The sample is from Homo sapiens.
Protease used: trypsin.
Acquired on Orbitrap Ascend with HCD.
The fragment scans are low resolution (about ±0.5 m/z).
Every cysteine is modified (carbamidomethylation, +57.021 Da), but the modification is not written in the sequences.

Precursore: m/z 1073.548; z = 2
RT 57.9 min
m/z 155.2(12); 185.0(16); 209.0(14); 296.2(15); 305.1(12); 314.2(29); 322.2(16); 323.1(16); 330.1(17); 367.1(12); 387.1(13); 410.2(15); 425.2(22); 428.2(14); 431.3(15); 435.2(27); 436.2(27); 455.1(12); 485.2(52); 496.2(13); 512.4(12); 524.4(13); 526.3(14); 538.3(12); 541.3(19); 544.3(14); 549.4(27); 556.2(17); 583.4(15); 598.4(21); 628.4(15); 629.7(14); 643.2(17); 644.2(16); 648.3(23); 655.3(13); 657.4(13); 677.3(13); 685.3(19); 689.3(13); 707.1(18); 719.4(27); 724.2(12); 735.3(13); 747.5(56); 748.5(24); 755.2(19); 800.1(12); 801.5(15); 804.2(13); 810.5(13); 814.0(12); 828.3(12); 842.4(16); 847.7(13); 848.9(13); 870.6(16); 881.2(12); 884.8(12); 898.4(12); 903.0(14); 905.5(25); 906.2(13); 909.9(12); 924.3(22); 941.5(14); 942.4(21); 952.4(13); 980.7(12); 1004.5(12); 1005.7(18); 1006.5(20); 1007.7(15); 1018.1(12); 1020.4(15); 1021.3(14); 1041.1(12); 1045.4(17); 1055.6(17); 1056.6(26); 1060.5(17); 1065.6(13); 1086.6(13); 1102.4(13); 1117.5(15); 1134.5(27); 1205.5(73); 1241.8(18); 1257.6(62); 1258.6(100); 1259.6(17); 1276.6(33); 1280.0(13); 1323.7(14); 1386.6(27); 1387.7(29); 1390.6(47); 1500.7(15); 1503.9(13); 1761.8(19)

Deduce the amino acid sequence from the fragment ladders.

For the precursor at m/z 1073.548 in charge state 2+, the neutral mass is 2145.081 Da.

y ladder (C-terminus first), start = water + proton (19.018):
y ion 155.2: +136.2 = a stretch that the mass alone does not identify
y ion 428.2: +273.0 = a mass that would fit C(+57.02) + L/I, or S + W
y ion 485.2: +57.0 = G
y ion 648.3: +163.1 = Y
y ion 719.4: +71.1 = A
y ion 905.5: +186.1 = a mass that would fit W, or A + D, or E + G, or S + V
y ion 1006.5: +101.0 = T
y ion 1134.5: +128.0 = K/Q
y ion 1205.5: +71.0 = A
y ion 1276.6: +71.1 = A
y ion 1390.6: +114.0 = N
y ion 1761.8: +371.2 = a stretch that the mass alone does not identify
Final y -> MH+: 384.3 = a stretch that the mass alone does not identify

From the N-terminus, the b series, with one proton (1.007) as its origin:
b ion 314.2: +313.2 = a stretch that the mass alone does not identify
b ion 643.2: +329.0 = a stretch that the mass alone does not identify
b ion 870.6: +227.4 = a mass that would fit A + R, or K/Q + V, or L/I + N
b ion 941.5: +70.9 = A

Given the precursor mass, the b ion at 314.2 and the y ion at 1761.8 break bonds that are 71.1 apart: A
Given the precursor mass, the b ion at 643.2 and the y ion at 1761.8 break bonds that are 257.9 apart: maybe E + E
Given the precursor mass, the b ion at 643.2 and the y ion at 1390.6 break bonds that are 113.3 apart: L/I

From these steps alone: <313.2>A<257.9>LNAA(K/Q)T<186.1>AYG<273.0><136.2>. I and L are not distinguished.

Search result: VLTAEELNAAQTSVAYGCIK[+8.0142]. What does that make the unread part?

- VLT: calculated 313.200, observed 313.2
- EE: calculated 258.085, observed 257.9
- SV: calculated 186.100, observed 186.1
- C[+57.0215]I: calculated 273.115, observed 273.0
- K[+8.0142]: calculated 136.109, observed 136.2
Calculated mass 2145.087 Da; observed 2145.081 Da.

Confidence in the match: almost certain, 99%
Matched peaks:
1205.5 → y11
485.2 → y4
1390.6 → y13
1276.6 → y12
314.2 → b3
719.4 → y6
1134.5 → y10
905.5 → y8
648.3 → y5
1006.5 → y9
1761.8 → y16
643.2 → b6
870.6 → b8
842.4 → a8
1117.5 → y10-NH3
1007.7 → y9 isotope
410.2 → y3-H2O
296.2 → b3-H2O
428.2 → y3
941.5 → b9
496.2 → b5-H2O
155.2 → y1
367.1 → b4-H2O